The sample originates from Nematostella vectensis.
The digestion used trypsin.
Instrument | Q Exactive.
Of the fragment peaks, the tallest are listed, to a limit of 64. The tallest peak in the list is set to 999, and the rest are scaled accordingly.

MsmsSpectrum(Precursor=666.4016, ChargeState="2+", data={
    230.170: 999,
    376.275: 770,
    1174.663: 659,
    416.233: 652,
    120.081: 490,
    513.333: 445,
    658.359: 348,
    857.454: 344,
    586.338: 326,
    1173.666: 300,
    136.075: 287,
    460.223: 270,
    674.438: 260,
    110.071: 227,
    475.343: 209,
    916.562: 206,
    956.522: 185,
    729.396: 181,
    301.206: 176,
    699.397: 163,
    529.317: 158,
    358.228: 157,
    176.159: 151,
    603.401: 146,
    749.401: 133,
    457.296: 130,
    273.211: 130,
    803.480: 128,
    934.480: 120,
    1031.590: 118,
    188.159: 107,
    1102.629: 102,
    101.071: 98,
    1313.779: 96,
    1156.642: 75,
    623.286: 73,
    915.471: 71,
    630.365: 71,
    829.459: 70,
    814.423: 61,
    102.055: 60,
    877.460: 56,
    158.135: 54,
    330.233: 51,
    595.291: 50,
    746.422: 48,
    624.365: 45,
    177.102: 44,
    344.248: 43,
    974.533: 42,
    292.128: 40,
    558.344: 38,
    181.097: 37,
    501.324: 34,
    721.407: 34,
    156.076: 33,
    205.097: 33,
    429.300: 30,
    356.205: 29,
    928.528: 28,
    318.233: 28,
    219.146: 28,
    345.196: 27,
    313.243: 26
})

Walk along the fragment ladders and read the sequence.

Precursor record: m/z 666.4016 | charge 2+ | neutral mass 1330.789 Da.

From a start of water plus a proton (19.018), the y ions read from the C-terminal end:
y1 376.275: +357.257 = K(+229.16)
y2 475.343: +99.068 = V
y3 603.401: +128.058 = Q
y4 674.438: +71.037 = A
y5 803.480: +129.042 = E
y6 916.562: +113.082 = L/I
y7 1031.590: +115.028 = D
Beyond the last y ion, up to the whole peptide (MH+): 300.21 = A with the terminal +229.16

The b series is read from the N-terminus and starts from a proton (1.007):
b1 301.206: +300.199 = A with the terminal +229.16
b2 416.233: +115.027 = D
b3 529.317: +113.084 = L/I
b4 658.359: +129.042 = E
b5 729.396: +71.037 = A
b6 857.454: +128.058 = Q
b7 956.522: +99.068 = V
Last b ion to MH+ minus water: 357.26 = K(+229.16)

Match: [TMT6plex]-ADLEAQVK[TMT6plex], calculated mass 1330.786 Da. Note that the steps do not separate L from I.

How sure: 99%
Fragment assignments: 376.28 = y1, 475.34 = y2, 603.40 = y3, 674.44 = y4, 803.48 = y5, 916.56 = y6, 1031.59 = y7, 301.21 = b1, 416.23 = b2, 529.32 = b3, 658.36 = b4, 729.40 = b5, 857.45 = b6, 956.52 = b7, 273.21 = a1, 501.32 = a3, 630.37 = a4, 829.46 = a6, 928.53 = a7, 101.07 = immonium Q, 102.06 = immonium E, 230.17 = tag ion